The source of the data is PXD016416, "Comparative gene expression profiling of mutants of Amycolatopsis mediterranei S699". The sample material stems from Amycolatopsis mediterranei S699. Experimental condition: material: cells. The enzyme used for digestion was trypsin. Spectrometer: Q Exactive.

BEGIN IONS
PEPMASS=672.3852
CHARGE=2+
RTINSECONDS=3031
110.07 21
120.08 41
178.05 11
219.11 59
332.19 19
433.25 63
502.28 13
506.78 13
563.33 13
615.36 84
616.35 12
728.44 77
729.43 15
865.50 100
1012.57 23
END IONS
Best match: FALFHILQAGAR
How sure: 99%
Modifications: none
Monoisotopic mass: 1342.7510 Da
Error: +3.6 ppm
Backbone bonds with an ion: 6 of 11
Protein match: Glycosyl hydrolase (RAM_15145, A0A9R0NVP6)
Position in protein: 328-339
Taxon: Amycolatopsis mediterranei
Observed mass: 1342.756 Da
Stretches of unproven order: F1-A2, Q8-R12
Ions assigned:
m/z 110.07: imm H
m/z 120.08: imm F
m/z 219.11: b2
m/z 332.19: b3
m/z 433.25: y8^2
m/z 502.28: y5
m/z 506.78: y9^2
m/z 563.33: y10^2
m/z 615.36: y6
m/z 728.44: y7
m/z 865.50: y8
m/z 1012.57: y9